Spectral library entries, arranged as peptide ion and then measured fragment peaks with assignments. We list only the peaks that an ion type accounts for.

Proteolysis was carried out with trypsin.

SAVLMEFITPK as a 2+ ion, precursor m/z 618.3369
120.081 / 49 <Imm-F>
131.081 / 45 <a(2)+>
147.113 / 29 <y(1)+>
159.078 / 77 <b(2)+>
226.155 / 8 <y(2)-H2O+>
244.165 / 65 <y(2)+>
258.143 / 76 <b(3)+>
345.214 / 54 <y(3)+>
362.205 / 6 <internal FIT>
374.173 / 8 <internal LME>
408.157 / 22 <internal MEF>
605.365 / 18 <y(5)+>
716.398 / 13 <y(6)-H2O+>
734.409 / 51 <y(6)+>
847.433 / 12 <y(7)-H2O+>
865.453 / 100 <y(7)+>
978.534 / 81 <y(8)+>
1077.600 / 14 <y(9)+>
Match probability: 99%

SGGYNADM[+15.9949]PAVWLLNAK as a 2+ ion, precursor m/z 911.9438
129.101 / 100 <y(1)-H2O+>
136.076 / 81 <Imm-Y>
202.083 / 13 <b(3)+>
332.195 / 23 <y(3)+>
445.278 / 23 <y(4)+>
462.163 / 13 <b(5)-NH3+>
533.201 / 13 <b(6)-NH3+>
550.226 / 11 <b(6)+>
558.359 / 16 <y(5)+>
567.330 / 9 <internal PAVWL>
744.444 / 53 <y(6)+>
1011.599 / 88 <y(9)+>
1273.655 / 21 <y(11)+>
1280.702 / 17 <y(12)-CH4SO+>
1344.688 / 19 <y(12)+>
Match probability: 99%

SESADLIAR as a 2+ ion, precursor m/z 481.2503
102.055 / 16 <Imm-E>
175.119 / 33 <y(1)+>
189.087 / 55 <a(2)+>
217.082 / 32 <b(2)+>
246.156 / 7 <y(2)+>
286.103 / 6 <b(3)-H2O+>
472.328 / 20 <y(4)+>
587.354 / 26 <y(5)+>
658.390 / 19 <y(6)+>
745.420 / 100 <y(7)+>
856.449 / 6 <y(8)-H2O+>
Match probability: 99%